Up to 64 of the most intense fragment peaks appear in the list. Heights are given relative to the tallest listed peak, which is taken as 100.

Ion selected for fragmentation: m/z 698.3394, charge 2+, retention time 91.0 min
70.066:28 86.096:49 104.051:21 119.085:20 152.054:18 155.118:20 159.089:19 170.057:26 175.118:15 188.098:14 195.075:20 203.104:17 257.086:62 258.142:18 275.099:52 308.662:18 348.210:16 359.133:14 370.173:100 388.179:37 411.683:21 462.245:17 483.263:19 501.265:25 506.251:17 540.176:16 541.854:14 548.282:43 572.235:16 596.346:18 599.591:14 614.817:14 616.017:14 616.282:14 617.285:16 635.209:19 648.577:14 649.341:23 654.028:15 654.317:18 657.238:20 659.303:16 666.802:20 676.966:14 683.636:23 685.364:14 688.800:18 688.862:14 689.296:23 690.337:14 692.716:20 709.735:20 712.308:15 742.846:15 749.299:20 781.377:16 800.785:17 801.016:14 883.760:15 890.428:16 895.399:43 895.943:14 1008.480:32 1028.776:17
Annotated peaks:
mz,ion
175.118,y1 +R
548.282,y4 +PFE
649.341,y5 +T
895.399,y7 +DM
1008.480,y8 +L
275.099,b3 +(+43.01)-GSS
388.179,b4 +L
501.265,b5 +L
616.282,b6 +D
170.057,b2-H2O
257.086,b3-H2O
370.173,b4-H2O
483.263,b5-H2O
70.066,P immonium
86.096,L/I immonium
104.051,M immonium
Proposed peptides:
* (+43.01)-GSSLLDMTPFER [good, 90%]
Calculated mass: 1394.6500 Da
Precursor error: +10.2 ppm
Bonds covered: 7 of 11
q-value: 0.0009
Protein match: DUF7973 domain-containing protein (HFX_1603, I3R4Z9)
Position in protein: 161-172
Protein's organism: Haloferax mediterranei

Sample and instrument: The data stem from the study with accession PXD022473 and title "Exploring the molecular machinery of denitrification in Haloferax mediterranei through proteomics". The sample derives from Haloferax mediterranei ATCC 33500. Experimental condition: strain: R-4 (ATCC 33500); material: membrane fraction (detergent micelles); genotype: wild type; treatment: anaerobic with 50 mM nitrate (denitrifying); time: 6 days anaerobic incubation; medium: 20% salt water with 0.5% yeast extract; extract: Triton X-100 solubilised membrane proteins; method: reversed-phase peptide LC, positive ESI QTOF, Auto MS/MS. Digestion of the proteins employed trypsin. Fragmentation type: CID.